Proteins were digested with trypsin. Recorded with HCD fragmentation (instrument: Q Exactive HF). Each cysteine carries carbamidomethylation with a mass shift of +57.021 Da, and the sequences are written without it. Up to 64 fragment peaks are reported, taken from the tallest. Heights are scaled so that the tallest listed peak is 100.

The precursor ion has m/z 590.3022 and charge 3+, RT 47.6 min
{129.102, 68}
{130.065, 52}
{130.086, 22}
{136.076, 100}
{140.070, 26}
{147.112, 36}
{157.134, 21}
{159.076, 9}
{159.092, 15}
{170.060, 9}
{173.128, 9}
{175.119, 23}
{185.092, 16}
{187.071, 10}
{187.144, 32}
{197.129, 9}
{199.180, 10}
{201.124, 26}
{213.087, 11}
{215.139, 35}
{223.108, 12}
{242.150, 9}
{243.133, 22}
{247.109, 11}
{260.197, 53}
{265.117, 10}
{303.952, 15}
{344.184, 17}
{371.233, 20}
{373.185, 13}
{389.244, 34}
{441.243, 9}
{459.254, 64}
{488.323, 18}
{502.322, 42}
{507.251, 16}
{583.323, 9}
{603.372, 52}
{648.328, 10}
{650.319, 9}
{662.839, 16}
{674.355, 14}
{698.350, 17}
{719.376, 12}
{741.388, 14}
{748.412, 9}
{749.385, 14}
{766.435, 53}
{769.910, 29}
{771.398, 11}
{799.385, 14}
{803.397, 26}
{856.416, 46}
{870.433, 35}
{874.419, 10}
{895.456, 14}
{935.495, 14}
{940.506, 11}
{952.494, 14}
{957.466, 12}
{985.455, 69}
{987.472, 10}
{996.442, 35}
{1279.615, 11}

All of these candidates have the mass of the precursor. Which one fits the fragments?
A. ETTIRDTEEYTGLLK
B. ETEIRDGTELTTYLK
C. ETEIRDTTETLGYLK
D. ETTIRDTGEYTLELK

(D)

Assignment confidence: 99%
Interpreted peaks: immonium Y 136.076, b9-H2O 985.455, y1-H2O 129.102, y2 260.197, y6 766.435, y5 603.372, b8-H2O 856.416, y4 502.322, y1 147.112, int(TI) 215.139, y3 389.244, int(TI-CO) 187.144, y13^2+ 769.910, b14-NH3^2+ 803.397, y1-NH3 130.086, int(LE) 243.133, y3-H2O 371.233, b6-H2O 698.350, y11^2+ 662.839, y8 952.494, b7-H2O 799.385, int(RDT) 373.185, y12^2+ 719.376, b2-H2O 213.087, int(YT-H2O) 247.109, int(GE) 187.071, int(YT) 265.117, b8 874.419, int(TG) 159.076, int(TI-H2O) 197.129, y6-H2O 748.412, b5-H2O 583.323